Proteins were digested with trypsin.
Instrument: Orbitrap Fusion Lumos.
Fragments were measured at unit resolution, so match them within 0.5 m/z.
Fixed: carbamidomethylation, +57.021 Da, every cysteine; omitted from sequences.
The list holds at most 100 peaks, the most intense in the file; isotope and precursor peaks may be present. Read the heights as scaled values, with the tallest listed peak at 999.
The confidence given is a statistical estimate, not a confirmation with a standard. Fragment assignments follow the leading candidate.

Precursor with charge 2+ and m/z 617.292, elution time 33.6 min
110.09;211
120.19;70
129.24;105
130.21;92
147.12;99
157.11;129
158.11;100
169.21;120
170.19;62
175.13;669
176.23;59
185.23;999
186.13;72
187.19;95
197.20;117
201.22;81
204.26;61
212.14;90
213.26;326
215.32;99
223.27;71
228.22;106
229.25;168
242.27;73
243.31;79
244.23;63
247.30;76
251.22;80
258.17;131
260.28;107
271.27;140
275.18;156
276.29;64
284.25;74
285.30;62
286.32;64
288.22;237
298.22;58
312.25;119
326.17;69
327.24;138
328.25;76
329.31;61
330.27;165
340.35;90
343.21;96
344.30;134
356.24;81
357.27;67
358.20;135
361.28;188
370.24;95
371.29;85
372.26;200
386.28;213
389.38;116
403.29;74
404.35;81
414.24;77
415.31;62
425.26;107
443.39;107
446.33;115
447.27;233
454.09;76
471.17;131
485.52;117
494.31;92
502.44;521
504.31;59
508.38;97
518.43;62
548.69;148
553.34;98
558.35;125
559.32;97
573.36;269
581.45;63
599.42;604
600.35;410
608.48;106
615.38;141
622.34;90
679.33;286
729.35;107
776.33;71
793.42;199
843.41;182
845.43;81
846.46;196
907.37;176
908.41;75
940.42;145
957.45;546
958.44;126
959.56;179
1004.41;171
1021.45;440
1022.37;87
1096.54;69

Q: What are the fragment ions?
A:
157.11: y1-18
175.13: y1
185.23: a2
213.26: b2
327.24: b3
340.35: y5^2
343.21: y2-18
361.28: y2
508.38: y3
608.48: precursor-18^2
622.34: y4
679.33: y5
776.33: y6-17
793.42: y6
845.43: a8
907.37: y7
908.41: y7 13C
1004.41: y8-17
1021.45: y8
1022.37: y8 13C

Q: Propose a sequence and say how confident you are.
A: VINNNGNM[+15.9949]WR
Confidence in the match: near certain, 99%

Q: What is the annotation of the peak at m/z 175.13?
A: Peak at m/z 175.13, assigned y1: the last residue (R), charge 1+.

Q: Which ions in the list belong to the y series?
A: y1, y2, y3, y4, y5, y6, y7 and y8.